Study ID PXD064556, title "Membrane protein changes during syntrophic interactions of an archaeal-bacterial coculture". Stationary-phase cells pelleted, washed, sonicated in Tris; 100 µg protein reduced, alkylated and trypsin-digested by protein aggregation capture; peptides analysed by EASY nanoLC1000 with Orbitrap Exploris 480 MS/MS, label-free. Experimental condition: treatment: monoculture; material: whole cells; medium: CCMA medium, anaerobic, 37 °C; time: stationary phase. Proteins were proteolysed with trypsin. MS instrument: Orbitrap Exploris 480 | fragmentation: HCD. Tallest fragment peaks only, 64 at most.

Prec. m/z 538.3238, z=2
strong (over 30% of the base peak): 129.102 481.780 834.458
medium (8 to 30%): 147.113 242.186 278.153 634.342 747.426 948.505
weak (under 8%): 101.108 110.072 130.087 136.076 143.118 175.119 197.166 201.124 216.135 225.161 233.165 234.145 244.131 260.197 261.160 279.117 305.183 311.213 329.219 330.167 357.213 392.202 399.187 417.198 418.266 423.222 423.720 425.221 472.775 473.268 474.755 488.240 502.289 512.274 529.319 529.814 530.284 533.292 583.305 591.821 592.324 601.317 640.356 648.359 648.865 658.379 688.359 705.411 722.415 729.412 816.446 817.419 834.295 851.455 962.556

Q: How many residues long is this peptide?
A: 10 amino acid residues.

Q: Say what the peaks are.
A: 147.113 (y1), 234.145 (y2), 305.183 (y3), 418.266 (y4), 533.292 (y5), 634.342 (y6), 747.426 (y7), 834.458 (y8), 962.556 (y9), 481.780 (y9^2), 242.186 (b2), 329.219 (b3), 658.379 (b6), 129.102 (y1-H2O), 130.087 (y1-NH3), 216.135 (y2-H2O), 729.412 (y7-H2O), 816.446 (y8-H2O), 472.775 (y9-H2O^2), 473.268 (y9-NH3^2), 225.161 (b2-NH3), 529.319 (precursor-H2O^2), 529.814 (precursor-NH3^2), 201.124 (SI internal), 330.167 (ITD internal), 417.198 (SITD internal), 101.108 (immonium K)

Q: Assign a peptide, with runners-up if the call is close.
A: IKSITDIASK (99%)

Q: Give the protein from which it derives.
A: Ribonuclease J (rnj, Q6M173, Methanococcus maripaludis), residues 251 to 260.

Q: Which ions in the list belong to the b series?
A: b2, b3 and b6.

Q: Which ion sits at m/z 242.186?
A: For m/z 242.186, the assignment is b2: the first 2 residues (IK), charge 1+.

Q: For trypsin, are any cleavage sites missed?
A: Missed sites: 1, after K2.